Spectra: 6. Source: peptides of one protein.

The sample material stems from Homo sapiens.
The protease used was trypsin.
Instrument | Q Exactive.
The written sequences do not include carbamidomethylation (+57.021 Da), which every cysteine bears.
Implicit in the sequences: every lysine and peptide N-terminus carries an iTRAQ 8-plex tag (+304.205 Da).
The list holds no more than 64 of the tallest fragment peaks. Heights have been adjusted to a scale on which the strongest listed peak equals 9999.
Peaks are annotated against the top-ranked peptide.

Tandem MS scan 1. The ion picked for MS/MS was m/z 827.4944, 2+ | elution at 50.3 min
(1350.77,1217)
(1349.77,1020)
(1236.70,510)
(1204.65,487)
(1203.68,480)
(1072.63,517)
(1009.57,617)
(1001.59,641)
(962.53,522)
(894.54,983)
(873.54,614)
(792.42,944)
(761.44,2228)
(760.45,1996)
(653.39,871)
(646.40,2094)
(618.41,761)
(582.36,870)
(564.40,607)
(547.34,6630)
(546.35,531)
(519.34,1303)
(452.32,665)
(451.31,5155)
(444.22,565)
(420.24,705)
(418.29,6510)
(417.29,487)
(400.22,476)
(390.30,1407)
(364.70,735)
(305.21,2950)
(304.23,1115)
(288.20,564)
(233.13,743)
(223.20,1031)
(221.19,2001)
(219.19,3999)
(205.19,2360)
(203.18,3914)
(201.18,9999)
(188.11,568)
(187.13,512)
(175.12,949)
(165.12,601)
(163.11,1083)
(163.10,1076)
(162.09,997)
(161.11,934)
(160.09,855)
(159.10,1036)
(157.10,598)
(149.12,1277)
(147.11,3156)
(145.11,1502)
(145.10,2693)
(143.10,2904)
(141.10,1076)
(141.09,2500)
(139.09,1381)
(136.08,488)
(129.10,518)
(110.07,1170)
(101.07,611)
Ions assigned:
| m/z | ion |
|---|---|
| 547.34 | b2 |
| 418.29 | b1 |
| 451.31 | y1 |
| 646.40 | b3 |
| 760.45 | b4 |
| 390.30 | a1 |
| 519.34 | a2 |
| 894.54 | y5 |
| 653.39 | y3 |
| 582.36 | y2 |
| 618.41 | a3 |
| 1001.59 | b6 |
| 873.54 | b5 |
| 101.07 | imm. Q |
| 1072.63 | b7 |
| 1236.70 | y8 |
| 1203.68 | b8 |
Top candidate: LEVNLQAMK
Posterior probability: 99%
Competing matches: none close

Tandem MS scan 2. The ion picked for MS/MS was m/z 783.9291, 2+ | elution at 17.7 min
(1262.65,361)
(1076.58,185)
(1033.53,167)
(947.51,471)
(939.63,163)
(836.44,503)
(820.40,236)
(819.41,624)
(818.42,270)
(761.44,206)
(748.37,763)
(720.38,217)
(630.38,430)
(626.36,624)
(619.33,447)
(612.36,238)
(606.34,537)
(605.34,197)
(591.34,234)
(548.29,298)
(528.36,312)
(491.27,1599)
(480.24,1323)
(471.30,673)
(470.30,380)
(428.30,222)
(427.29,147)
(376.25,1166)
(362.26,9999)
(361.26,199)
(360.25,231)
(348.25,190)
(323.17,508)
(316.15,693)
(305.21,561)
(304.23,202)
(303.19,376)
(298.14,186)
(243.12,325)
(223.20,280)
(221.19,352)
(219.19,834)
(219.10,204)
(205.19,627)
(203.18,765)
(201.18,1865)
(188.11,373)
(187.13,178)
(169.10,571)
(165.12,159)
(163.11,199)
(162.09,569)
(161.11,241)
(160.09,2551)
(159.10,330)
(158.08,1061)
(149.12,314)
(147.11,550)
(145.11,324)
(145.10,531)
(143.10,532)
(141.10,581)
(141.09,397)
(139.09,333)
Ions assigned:
| m/z | ion |
|---|---|
| 491.27 | b2 |
| 376.25 | b1 |
| 748.37 | b5 |
| 316.15 | y3 |
| 819.41 | b6 |
| 626.36 | b7^2+ |
| 305.21 | tag ion |
| 619.33 | b4 |
| 548.29 | b3 |
| 591.34 | a4 |
| 720.38 | a5 |
| 219.10 | y2 |
| 348.25 | a1 |
| 298.14 | y3-H2O |
| 1076.58 | y8 |
Top candidate: ADGAEAKPAE
Posterior probability: 99%
Competing matches: none close

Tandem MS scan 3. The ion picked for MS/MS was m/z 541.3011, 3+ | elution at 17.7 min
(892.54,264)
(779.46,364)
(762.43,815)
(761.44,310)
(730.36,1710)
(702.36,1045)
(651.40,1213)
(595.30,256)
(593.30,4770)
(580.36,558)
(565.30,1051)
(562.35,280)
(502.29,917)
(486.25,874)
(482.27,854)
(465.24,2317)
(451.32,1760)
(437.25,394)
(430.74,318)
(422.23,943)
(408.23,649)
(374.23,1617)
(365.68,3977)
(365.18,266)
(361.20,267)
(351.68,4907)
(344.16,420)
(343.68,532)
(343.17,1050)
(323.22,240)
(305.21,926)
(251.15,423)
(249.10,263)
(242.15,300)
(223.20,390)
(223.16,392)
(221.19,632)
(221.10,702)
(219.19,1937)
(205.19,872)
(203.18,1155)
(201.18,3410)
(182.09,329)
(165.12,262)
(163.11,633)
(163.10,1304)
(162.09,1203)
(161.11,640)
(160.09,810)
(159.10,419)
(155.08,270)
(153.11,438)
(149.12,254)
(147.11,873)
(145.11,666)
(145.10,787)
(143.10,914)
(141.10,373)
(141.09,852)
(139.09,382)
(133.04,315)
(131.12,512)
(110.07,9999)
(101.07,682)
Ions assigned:
| m/z | ion |
|---|---|
| 110.07 | imm. H |
| 593.30 | b2 |
| 365.68 | b3^2+ |
| 465.24 | b1 |
| 451.32 | y1 |
| 730.36 | b3 |
| 651.40 | y3 |
| 565.30 | a2 |
| 702.36 | a3 |
| 422.23 | b4^2+ |
| 486.25 | b5^2+ |
| 762.43 | y4-NH3 |
| 101.07 | imm. Q |
| 580.36 | y2 |
| 251.15 | internal-HL |
| 437.25 | a1 |
| 223.16 | internal-HL-CO |
| 779.46 | y4 |
| 133.04 | imm. C(cam) |
| 761.44 | y4-H2O |
| 242.15 | internal-LQ |
| 562.35 | y2-H2O |
| 892.54 | y5 |
Top candidate: CQHLQAEK
Posterior probability: 99%
Competing matches: none close

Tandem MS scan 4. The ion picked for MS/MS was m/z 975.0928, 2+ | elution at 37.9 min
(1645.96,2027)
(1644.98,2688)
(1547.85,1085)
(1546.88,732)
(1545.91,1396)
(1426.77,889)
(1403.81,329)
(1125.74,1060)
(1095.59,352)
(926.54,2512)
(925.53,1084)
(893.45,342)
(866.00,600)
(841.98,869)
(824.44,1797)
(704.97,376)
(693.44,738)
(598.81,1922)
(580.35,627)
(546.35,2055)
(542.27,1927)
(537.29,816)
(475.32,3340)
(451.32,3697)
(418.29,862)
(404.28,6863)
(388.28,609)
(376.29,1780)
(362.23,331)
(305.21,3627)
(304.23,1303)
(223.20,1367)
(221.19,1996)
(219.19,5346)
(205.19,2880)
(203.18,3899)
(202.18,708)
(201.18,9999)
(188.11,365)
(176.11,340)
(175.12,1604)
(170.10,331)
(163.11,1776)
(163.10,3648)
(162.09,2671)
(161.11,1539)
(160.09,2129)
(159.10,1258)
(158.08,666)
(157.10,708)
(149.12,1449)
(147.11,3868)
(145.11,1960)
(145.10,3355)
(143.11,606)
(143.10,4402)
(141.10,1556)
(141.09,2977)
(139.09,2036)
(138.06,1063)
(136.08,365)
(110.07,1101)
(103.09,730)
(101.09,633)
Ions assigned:
| m/z | ion |
|---|---|
| 404.28 | b1 |
| 451.32 | y1 |
| 305.21 | tag ion |
| 475.32 | b2 |
| 546.35 | b3 |
| 824.44 | b5 |
| 376.29 | a1 |
| 1545.91 | y8 |
| 1125.74 | y4 |
| 693.44 | y3 |
| 580.35 | y2 |
| 136.08 | imm. Y |
| 1403.81 | y6 |
Top candidate: VAAYDKLEK
Posterior probability: 99%
Competing matches: none close

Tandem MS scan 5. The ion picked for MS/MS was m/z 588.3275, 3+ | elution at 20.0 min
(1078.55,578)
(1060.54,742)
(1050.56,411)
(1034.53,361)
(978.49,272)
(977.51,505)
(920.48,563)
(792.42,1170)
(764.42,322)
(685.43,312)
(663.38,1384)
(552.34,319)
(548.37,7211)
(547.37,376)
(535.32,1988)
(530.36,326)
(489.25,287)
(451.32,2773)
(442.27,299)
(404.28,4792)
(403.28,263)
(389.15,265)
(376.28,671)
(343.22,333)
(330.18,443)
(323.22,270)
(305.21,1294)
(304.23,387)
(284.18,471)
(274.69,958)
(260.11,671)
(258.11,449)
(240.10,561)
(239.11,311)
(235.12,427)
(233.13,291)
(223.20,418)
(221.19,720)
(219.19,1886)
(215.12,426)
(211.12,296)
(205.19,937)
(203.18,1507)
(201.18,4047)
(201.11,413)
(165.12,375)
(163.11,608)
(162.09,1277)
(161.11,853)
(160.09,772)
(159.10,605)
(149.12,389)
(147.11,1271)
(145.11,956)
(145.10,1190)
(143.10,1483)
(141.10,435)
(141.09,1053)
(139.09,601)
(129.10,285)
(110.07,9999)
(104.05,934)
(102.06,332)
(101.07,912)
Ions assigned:
| m/z | ion |
|---|---|
| 110.07 | imm. H |
| 548.37 | y2 |
| 404.28 | b1 |
| 451.32 | y1 |
| 535.32 | b2 |
| 663.38 | b3 |
| 305.21 | tag ion |
| 792.42 | b4 |
| 274.69 | y2^2+ |
| 104.05 | imm. M |
| 101.07 | imm. Q |
| 1060.54 | b7-H2O |
| 260.11 | internal-MQ |
| 376.28 | a1 |
| 1078.55 | b7 |
| 920.48 | b5 |
| 240.10 | internal-QE-H2O |
| 977.51 | b6 |
| 258.11 | internal-QE |
| 235.12 | internal-HP |
| 1050.56 | a7 |
| 343.22 | y3^2+ |
| 102.06 | imm. E |
| 530.36 | y2-H2O |
| 764.42 | a4 |
| 685.43 | y3 |
| 239.11 | internal-TH |
| 211.12 | internal-TH-CO |
| 389.15 | internal-MQE |
Top candidate: VMQEQGTHPK
Posterior probability: 99%
Competing matches: none close

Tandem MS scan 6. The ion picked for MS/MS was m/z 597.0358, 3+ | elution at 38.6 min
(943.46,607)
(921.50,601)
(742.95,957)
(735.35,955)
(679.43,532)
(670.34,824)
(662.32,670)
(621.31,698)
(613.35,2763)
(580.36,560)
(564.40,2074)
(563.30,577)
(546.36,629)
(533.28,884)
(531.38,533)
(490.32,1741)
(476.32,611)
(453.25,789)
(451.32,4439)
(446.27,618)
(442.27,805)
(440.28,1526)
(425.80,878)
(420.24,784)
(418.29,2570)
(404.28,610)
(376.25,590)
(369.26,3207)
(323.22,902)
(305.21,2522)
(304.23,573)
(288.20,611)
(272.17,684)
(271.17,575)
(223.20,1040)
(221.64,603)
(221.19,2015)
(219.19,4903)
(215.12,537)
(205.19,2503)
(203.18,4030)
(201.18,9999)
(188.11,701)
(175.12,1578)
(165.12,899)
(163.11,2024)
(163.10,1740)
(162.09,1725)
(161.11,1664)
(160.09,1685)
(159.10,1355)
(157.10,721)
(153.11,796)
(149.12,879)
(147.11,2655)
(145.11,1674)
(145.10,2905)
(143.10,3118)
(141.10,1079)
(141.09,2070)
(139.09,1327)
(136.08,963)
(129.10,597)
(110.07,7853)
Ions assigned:
| m/z | ion |
|---|---|
| 451.32 | y1 |
| 369.26 | b1^2+ |
| 613.35 | b5^2+ |
| 305.21 | tag ion |
| 564.40 | y2 |
| 490.32 | b3^2+ |
| 425.80 | b2^2+ |
| 921.50 | y5-H2O |
| 679.43 | y3 |
Top candidate: KLEMDLK
Posterior probability: 98%
Competing matches: none close

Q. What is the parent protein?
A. Myosin-9 (MYH9, P35579).